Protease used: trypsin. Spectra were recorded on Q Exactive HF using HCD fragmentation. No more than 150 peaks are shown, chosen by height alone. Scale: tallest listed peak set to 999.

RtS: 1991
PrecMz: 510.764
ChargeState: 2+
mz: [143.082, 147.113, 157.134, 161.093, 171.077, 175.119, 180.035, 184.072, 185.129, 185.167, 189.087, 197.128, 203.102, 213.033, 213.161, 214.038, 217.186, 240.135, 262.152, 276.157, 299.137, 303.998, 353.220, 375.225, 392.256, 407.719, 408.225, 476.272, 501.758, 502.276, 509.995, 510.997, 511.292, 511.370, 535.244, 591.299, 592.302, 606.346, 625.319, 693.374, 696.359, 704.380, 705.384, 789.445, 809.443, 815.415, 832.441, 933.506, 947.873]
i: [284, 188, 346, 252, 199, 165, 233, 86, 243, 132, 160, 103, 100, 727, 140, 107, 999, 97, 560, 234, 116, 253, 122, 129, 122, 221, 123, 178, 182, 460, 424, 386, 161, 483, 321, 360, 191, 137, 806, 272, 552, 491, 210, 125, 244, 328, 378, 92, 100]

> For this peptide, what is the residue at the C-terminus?
K, lysine.

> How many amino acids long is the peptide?
Residue count: 9.

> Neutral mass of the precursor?
Multiplying (m/z − 1.00728) by 2 gives a neutral mass of 1019.513 Da.

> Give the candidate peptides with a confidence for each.
#1 STQLDSLEK - secure, 99%

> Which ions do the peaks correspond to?
704.38: y6
832.44: y7
591.30: y5
815.42: y7-NH3
161.09: a2
276.16: y2
407.72: y7-H2O++
705.38: y6 isotope
171.08: b2-H2O
592.30: y5 isotope
147.11: y1
501.76: parent-H2O++
476.27: y4
189.09: b2
299.14: b3-H2O

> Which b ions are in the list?
b2.

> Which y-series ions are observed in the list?
y1, y2, y4, y5, y6 and y7.

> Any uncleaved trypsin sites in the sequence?
None were missed.